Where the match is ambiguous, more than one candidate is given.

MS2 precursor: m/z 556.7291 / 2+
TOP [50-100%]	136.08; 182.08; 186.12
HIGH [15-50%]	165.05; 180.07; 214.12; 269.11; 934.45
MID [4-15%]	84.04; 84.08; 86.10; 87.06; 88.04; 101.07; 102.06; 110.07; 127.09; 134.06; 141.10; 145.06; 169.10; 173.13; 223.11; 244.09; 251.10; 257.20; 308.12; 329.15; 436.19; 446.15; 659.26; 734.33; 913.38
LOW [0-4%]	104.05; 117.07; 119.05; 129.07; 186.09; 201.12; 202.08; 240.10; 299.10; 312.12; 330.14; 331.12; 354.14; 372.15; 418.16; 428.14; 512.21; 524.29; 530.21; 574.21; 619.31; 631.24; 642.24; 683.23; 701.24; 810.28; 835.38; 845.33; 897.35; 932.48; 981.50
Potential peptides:
#1 NVDSNEQGSY: high
Modified residues: none; Theoretical neutral mass: 1111.4418 Da; Share of listed intensity explained: 63%; Bonds covered: 5 of 9; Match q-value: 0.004; Measured neutral mass: 1111.444 Da; Order not shown by the fragments: N1-V2, S4-E6, Q7-G8
Annotation: 84.04 imm E-H2O | 87.06 a1 | 88.04 imm D | 101.07 imm Q | 102.06 imm E | 117.07 GS-CO internal | 136.08 imm Y | 145.06 GS internal | 182.08 y1 | 186.09 QG internal | 186.12 a2 | 202.08 SN internal | 214.12 b2 | 244.09 NE internal | 251.10 y2-H2O | 269.11 y2 | 308.12 y3-H2O | 312.12 b3-NH3 | 329.15 b3 | 331.12 SNE internal | 354.14 NEQ-H2O internal | 372.15 NEQ internal | 436.19 y4-H2O | 446.15 DSNE internal | 512.21 b5-H2O | 642.24 b6-NH3 | 659.26 b6

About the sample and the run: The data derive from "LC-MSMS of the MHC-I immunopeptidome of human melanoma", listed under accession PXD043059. Species sampled: Homo sapiens. Recorded for this sample: extract: MHC class I immunoprecipitated peptides. The spectra come from peptides that were not subjected to protease digestion. For these measurements the instrument was orbitrap.